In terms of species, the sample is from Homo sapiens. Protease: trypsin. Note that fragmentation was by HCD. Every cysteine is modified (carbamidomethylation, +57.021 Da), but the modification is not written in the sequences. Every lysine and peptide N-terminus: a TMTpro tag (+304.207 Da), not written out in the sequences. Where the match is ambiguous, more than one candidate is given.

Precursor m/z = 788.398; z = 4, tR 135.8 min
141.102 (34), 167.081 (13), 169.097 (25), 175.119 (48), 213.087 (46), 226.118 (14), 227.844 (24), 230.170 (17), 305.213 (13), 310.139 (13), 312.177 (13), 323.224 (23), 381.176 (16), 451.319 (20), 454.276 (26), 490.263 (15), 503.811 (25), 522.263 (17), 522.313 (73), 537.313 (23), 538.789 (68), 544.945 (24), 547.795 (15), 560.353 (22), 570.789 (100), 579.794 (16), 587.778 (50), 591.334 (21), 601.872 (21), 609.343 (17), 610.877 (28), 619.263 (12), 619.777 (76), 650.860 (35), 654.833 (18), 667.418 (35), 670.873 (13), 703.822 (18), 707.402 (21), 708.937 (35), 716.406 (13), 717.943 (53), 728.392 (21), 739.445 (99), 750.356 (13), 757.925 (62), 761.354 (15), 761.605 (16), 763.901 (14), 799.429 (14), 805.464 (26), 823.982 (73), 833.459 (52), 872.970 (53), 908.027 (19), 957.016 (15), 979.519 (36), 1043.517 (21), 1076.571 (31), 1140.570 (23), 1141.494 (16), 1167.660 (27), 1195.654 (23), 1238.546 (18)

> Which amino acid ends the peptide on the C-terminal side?
Residue: arginine (R).

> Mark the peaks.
[(175.119, "y1 +R"), (312.177, "y2 +H"), (522.313, "y4 +PL"), (1141.494, "y9"), (1238.546, "y10 +P"), (619.777, "y10^2"), (703.822, "y12^2 +PA"), (609.343, "b5^2"), (716.406, "b7^2 +TL"), (872.970, "b10^2 +TPD"), (957.016, "b12^2 +PA"), (591.334, "y5-98"), (728.392, "y6-98"), (799.429, "y7-98"), (1043.517, "y9-98"), (522.263, "y9-98^2"), (1140.570, "y10-98"), (570.789, "y10-98^2"), (587.778, "y10-64^2"), (654.833, "y12-98^2"), (503.811, "b4-98^2"), (560.353, "b5-98^2"), (610.877, "b6-98^2"), (650.860, "b6-18^2"), (667.418, "b7-98^2"), (707.402, "b7-18^2"), (717.943, "b8-98^2"), (757.925, "b8-18^2"), (823.982, "b10-98^2"), (908.027, "b12-98^2"), (763.901, "p-98^4"), (141.102, "int PA-28"), (169.097, "int PA"), (213.087, "int PD"), (310.139, "int PDP"), (381.176, "int PDPA"), (305.213, "whole tag")]

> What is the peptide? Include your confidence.
- AKS(+79.97)ELTLTPDPAPPM(+15.99)AHS(+79.97)PLHR	0.99

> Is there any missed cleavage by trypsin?
The sequence shows 1: after K2.

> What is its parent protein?
Sphingosine kinase 2 (SPHK2, Q9NRA0), residues 397 to 418.